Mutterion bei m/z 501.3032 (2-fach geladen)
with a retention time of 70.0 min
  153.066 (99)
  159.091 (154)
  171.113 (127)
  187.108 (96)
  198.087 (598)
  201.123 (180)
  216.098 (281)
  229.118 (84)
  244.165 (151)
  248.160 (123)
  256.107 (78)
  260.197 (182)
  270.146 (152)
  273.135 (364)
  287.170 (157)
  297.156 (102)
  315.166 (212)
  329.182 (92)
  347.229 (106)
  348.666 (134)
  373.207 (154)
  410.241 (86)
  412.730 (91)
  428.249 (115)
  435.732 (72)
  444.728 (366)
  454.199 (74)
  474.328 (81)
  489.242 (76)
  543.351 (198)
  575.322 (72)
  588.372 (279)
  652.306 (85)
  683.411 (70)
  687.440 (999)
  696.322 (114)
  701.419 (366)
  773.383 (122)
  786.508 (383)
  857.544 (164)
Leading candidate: GSAVVNTIIK (99%)
Modified residues: none
Precursor error: +0.2 ppm
Bond coverage: 6 of 9
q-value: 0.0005
Protein: Metallophosphoesterase TT1561-like domain-containing protein (aq_1956, O67769)
Cleavage: one end was not made by the enzyme
Fragment annotation:
687.440,y6
198.087,b3-H2O
786.508,y7
216.098,b3
588.372,y5
315.166,b4
260.197,y2
857.544,y8
287.170,a4
171.113,int AV
428.249,int VNTI
297.156,b4-H2O
329.182,int NTI
474.328,y4

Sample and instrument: Sample source (organism): Aquifex aeolicus. Shotgun proteomic profiling of the chemolithoautotrophic hyperthermophile Aquifex aeolicus grown on hydrogen, thiosulfate and CO2, to check which carbon fixation enzymes (reverse TCA cycle, putative Wood-Ljungdahl-like pathway) are produced. These two runs are duplicate total-protein extracts prepared with the S-Trap method; there is no experimental contrast. Experimental condition: strain: VF5; material: cells; medium: SME mineral medium with thiosulfate under H2/CO2; time: late exponential phase; extract: total protein extract (5% SDS), S-Trap digestion. The sample was digested using trypsin. Recorded with HCD fragmentation (instrument: Q Exactive).